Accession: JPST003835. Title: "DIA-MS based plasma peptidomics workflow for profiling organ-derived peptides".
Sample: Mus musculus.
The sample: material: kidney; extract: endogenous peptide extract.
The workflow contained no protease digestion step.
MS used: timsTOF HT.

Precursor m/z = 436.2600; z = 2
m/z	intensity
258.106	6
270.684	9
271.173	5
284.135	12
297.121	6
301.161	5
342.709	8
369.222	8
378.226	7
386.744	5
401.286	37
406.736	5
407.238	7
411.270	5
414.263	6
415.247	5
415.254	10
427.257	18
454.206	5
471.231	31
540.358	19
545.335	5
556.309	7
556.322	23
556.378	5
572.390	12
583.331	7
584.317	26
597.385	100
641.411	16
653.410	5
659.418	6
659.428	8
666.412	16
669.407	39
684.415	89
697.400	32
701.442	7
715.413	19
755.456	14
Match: [+42.0106]-GASGRLLR
Confidence: near certain, 99%
Lower-ranked matches: -
Modifications: acetylation on the N-terminus
Calculated mass: 870.5035 Da
Share of listed intensity explained: 75%
Bond coverage: 6 of 7
Protein match: GTP:AMP phosphotransferase AK3, mitochondrial (Ak3, Q9WTP7)
Location: 2-9
Species: Mus musculus
Residues whose order the peaks leave open: G4-R5
Peak annotations: b3 258.11; y4-NH3²⁺ 270.68; y2-NH3 271.17; b4-H2O 297.12; internal SGR 301.16; y6-NH3²⁺ 342.71; y7-NH3²⁺ 378.23; y7²⁺ 386.74; y3 401.29; prec-H2O²⁺ 427.26; b5-NH3 454.21; b5 471.23; y4-NH3 540.36; a6 556.32; b6 584.32; y5-NH3 597.39; a7 669.41; y6-NH3 684.42; b7 697.40; y6 701.44; y7-NH3 755.46